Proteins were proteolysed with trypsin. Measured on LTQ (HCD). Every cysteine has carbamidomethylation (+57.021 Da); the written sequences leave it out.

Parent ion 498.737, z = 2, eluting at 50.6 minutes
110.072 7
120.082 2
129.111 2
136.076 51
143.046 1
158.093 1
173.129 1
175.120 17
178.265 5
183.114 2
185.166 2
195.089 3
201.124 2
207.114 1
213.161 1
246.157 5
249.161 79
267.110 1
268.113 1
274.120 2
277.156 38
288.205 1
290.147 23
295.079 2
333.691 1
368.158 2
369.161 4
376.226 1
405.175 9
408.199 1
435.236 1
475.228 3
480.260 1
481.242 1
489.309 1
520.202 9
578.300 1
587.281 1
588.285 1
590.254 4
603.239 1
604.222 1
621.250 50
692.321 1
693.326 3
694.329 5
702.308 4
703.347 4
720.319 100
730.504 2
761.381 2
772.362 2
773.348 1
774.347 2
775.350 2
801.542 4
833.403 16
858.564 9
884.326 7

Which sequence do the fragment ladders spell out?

In neutral form, the 2+ precursor at m/z 498.737 has a mass of 995.459 Da.

The y series goes from the C-terminus, and its starting value is water plus a proton (19.018):
y1 175.120: +156.102 = R
y2 290.147: +115.027 = D
y3 405.175: +115.028 = D
y4 520.202: +115.027 = D
y5 621.250: +101.048 = T
y6 720.319: +99.069 = V
y7 833.403: +113.084 = L/I
Step from the last y ion to MH+: 163.06 = Y

Stepping through the b ions from the N-terminus, beginning from a proton (1.007):
b2 277.156: +276.149 = tentatively L/I + Y, order unknown
b3 376.226: +99.070 = V

Record: peptide YLVTDDDR, matched; mass 995.456 Da, calculated. These steps cannot tell L from I.

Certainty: 99%
Interpreted peaks: y1 = 175.120; y2 = 290.147; y3 = 405.175; y4 = 520.202; y5 = 621.250; y6 = 720.319; y7 = 833.403; b2 = 277.156; b3 = 376.226; y1-NH3 = 158.093; y5-H2O = 603.239; y5-NH3 = 604.222; y6-H2O = 702.308; y7-H2O++ = 408.199; a2 = 249.161; internal VT-CO = 173.129; internal VT-H2O = 183.114; internal LV-CO = 185.166; internal VT = 201.124; internal LV = 213.161; immonium Y = 136.076